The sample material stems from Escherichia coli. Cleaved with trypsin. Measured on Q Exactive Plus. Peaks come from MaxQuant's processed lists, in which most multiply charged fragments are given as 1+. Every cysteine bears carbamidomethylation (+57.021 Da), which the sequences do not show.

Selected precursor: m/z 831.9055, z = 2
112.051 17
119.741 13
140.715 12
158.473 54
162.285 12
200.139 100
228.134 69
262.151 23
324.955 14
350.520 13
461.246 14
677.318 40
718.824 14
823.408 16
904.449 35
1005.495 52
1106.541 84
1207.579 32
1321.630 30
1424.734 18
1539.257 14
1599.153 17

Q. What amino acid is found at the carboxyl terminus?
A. It is arginine (R).

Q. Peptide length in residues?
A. It has 15 residues.

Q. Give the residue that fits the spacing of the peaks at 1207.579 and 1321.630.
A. Spacing 114.051 -> asparagine (N), residue mass 114.043.

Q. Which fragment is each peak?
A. [(262.151, "y2+"), (461.246, "y4+"), (677.318, "y6+"), (904.449, "y8+"), (1005.495, "y9+"), (1106.541, "y10+"), (1207.579, "y11+"), (1321.630, "y12+"), (228.134, "b2+"), (200.139, "a2+")]

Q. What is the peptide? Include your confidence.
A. NLNNTTTNLSEAQSR (99%)